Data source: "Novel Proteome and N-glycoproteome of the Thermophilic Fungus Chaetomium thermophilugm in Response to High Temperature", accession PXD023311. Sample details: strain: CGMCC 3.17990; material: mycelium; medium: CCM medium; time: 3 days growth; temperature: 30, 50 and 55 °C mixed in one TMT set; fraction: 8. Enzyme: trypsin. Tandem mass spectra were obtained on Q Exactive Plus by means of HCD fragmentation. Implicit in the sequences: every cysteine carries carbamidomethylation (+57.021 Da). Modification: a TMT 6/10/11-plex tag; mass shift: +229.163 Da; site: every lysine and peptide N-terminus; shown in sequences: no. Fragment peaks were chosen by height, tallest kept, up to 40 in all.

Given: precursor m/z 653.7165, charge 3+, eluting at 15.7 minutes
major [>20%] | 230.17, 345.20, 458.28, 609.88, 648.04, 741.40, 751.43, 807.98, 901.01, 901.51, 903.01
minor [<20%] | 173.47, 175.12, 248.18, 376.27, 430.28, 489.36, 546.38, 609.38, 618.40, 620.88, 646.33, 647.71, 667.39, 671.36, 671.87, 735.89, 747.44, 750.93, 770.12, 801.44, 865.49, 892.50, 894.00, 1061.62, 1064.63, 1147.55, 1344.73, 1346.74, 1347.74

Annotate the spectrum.
  230.17 whole tag
  345.20 b1
  376.27 y1
  430.28 a2
  458.28 b2
  489.36 y2
  609.88 y6²⁺
  618.40 y3
  647.71 precursor-H2O³⁺
  648.04 precursor-NH3³⁺
  667.39 y7²⁺
  735.89 b9²⁺
  741.40 b5
  747.44 y4
  751.43 y9²⁺
  807.98 y10²⁺

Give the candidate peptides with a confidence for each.
DIPADNKEELK
Est. probability: 0.99

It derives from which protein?
Long-chain fatty acid CoA ligase-like protein (CTHT_0008560, G0S032, Chaetomium thermophilum), residues 612 to 622.